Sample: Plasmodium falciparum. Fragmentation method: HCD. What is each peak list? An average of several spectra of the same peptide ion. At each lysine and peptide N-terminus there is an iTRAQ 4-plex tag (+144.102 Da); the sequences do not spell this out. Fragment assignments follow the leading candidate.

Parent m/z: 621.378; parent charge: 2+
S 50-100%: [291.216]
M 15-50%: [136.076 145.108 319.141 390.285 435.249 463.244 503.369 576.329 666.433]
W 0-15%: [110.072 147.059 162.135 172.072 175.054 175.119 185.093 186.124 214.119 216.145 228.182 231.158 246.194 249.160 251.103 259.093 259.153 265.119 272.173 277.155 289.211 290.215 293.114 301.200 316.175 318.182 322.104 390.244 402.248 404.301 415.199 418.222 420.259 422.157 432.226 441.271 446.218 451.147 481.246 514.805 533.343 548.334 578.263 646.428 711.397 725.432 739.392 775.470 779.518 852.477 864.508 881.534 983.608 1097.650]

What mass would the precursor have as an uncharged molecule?
1240.741 Da [(m/z − 1.00728) × 2].

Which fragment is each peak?
291.216 is y1+ +K, 390.285 is y2+ +V, 503.369 is y3+ +L, 666.433 is y4+ +Y, 779.518 is y5+ +I, 983.608 is y7+ +GF, 259.153 is b1+ +N, 316.175 is b2+ +G, 463.244 is b3+ +F, 576.329 is b4+ +I, 739.392 is b5+ +Y, 852.477 is b6+ +L, 446.218 is b3-NH3+, 231.158 is a1+, 435.249 is a3+, 548.334 is a4+, 711.397 is a5+, 249.160 is internal IY-CO, 277.155 is internal IY, 318.182 is internal GFI, 390.244 is internal IYL, 481.246 is internal GFIY, 136.076 is Y immonium, 145.108 is tag ion

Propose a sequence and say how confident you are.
{"NGFIYLVK": "secure"}

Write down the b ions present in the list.
b1, b2, b3, b4, b5 and b6.

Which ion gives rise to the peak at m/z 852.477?
At m/z 852.477 the ion is b6+, which denotes the first 6 residues (NGFIYL), charge 1+.